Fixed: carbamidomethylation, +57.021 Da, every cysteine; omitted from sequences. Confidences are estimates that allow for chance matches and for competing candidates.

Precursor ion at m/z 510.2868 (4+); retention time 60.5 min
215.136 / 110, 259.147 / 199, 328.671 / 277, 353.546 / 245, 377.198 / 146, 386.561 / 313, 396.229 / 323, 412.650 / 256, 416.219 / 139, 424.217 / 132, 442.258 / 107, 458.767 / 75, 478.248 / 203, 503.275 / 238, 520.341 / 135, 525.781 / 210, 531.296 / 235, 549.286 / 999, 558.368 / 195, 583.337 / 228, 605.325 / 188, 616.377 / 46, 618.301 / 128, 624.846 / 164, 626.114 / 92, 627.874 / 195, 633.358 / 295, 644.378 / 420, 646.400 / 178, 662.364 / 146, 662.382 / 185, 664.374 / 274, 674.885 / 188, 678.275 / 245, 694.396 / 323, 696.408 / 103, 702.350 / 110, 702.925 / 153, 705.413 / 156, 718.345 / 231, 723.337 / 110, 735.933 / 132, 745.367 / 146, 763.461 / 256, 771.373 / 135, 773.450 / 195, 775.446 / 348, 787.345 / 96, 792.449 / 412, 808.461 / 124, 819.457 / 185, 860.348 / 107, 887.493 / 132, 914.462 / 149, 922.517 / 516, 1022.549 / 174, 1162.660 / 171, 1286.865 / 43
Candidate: TLEEPPKHAIFILATTEK, probability 0.90
PTMs: none | Calculated mass: 2037.1146 Da | Precursor error: +1.7 ppm | Matched intensity: 30% | Cleavages seen: 7 of 17 | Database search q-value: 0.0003 | From protein: DNA polymerase III subunit gamma/tau (dnaX, A0A1M5UIV5) | Protein positions: 131-148 | Protein's organism: Flavobacterium johnsoniae
Fragment ions: 549.29 is y5; 922.52 is y8; 644.38 is PPKHAI internal; 775.45 is y7; 694.40 is PKHAIF internal; 531.30 is PPKHA internal; 478.25 is y4; 914.46 is b8-H2O; 377.20 is y3; 662.36 is y6; 215.14 is b2

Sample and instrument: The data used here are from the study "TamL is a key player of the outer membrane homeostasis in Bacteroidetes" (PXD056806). The sample was prepared from Flavobacterium johnsoniae. The study asks what the TamA-like lipoprotein TamL does in the Bacteroidota Flavobacterium johnsoniae, using an IPTG-controlled TamL depletion strain. Cells were grown with IPTG (TamL expressed) or without it (TamL depleted), and outer membrane fractions and outer membrane vesicles were compared by label-free proteomics, with lipidomics and pull-downs as further analyses. Sample conditions: medium: CYE medium. Peptides were produced with trypsin as the protease. Instrument for these spectra: timsTOF Pro.